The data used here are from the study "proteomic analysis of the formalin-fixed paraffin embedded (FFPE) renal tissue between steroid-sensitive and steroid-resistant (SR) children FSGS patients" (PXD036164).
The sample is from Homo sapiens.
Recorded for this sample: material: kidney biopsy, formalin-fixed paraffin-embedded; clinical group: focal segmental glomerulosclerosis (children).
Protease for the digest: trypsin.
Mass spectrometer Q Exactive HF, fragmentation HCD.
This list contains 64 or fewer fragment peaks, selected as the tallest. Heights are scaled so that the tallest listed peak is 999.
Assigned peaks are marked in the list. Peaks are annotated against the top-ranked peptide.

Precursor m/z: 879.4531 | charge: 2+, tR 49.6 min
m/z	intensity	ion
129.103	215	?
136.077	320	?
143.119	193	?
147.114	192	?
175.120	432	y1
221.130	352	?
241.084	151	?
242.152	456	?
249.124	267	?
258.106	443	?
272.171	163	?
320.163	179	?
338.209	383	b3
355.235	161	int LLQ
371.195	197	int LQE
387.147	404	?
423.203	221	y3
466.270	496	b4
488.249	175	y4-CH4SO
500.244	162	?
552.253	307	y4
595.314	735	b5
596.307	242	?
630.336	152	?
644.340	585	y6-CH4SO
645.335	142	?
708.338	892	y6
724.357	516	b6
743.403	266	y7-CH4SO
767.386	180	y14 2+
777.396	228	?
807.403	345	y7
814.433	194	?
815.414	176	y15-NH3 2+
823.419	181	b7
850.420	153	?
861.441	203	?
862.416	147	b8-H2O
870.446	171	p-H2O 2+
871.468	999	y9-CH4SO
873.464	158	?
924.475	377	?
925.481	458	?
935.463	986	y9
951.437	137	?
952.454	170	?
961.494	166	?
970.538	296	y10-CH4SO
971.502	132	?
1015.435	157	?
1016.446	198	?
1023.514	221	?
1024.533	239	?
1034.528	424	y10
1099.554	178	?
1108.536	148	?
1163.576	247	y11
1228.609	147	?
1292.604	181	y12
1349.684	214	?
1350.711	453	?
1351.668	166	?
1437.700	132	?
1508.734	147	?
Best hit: [-17.0265]-QLLQEEVGAVGVETM[+15.9949]R
Chance of being right: 99%
Formula: C74H124N20O27S | Precursor error: +14.3 ppm | Matched intensity: 52% | Bonds covered: 11 of 15 | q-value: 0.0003 | Protein match: Probable D-lactate dehydrogenase, mitochondrial (LDHD, Q86WU2) | Protein's organism: Homo sapiens | Observed mass: 1756.892 Da